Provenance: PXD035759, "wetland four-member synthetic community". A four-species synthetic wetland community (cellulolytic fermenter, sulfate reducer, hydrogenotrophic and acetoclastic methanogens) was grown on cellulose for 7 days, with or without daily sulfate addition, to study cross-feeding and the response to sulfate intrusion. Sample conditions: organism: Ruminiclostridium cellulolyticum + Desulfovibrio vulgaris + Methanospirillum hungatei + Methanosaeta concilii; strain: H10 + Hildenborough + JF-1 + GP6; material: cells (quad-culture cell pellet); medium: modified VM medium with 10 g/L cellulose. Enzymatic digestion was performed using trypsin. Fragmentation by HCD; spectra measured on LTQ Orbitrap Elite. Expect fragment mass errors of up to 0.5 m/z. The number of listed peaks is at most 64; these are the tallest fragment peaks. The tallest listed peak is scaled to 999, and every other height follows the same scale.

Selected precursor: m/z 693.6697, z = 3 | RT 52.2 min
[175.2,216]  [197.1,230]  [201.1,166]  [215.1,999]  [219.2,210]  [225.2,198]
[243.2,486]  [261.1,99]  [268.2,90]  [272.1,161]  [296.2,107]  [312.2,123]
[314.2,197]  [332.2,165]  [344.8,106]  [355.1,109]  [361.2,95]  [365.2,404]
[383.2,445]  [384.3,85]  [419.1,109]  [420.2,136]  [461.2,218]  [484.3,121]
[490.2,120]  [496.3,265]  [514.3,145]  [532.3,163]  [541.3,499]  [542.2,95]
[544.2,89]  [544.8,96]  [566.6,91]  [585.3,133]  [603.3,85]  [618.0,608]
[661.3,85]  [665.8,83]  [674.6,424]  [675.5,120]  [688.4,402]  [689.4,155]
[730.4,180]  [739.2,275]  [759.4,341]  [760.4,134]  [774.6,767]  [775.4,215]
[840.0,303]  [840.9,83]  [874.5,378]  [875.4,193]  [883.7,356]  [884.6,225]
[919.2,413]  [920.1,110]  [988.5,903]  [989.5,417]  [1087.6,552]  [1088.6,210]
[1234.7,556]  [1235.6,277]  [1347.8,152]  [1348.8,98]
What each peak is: 175.2 y1, 312.2 y2, 383.2 y3, 484.3 y4, 541.3 y5, 688.4 y6, 344.8 y6++, 759.4 y7, 874.5 y8, 988.5 y9, 1087.6 y10, 544.2 y10++, 1234.7 y11, 618.0 y11++, 1347.8 y12, 674.6 y12++, 739.2 y13++, 774.6 y14++, 840.0 y15++, 883.7 y16++, 919.2 y17++, 243.2 b2, 314.2 b3, 532.3 b5, 603.3 b6, 365.2 y3-H2O, 225.2 b2-H2O, 296.2 b3-H2O, 514.3 b5-H2O, 585.3 b6-H2O, 215.1 a2, 384.3 y3 isotope, 542.2 y5 isotope, 689.4 y6 isotope, 760.4 y7 isotope, 875.4 y8 isotope, 989.5 y9 isotope, 1088.6 y10 isotope, 1235.6 y11 isotope, 1348.8 y12 isotope
Best match: ELASMAEIFVNDAFGTAHR
Certainty: high
PTMs: none
Chemical formula: C91H139N25O29S
Calculated mass: 2077.9891 Da
Mass error: -0.9 ppm
Explained intensity: 78%
Protein match: Multifunctional fusion protein (tpiA, B8I4U5)
Position in protein: 137-155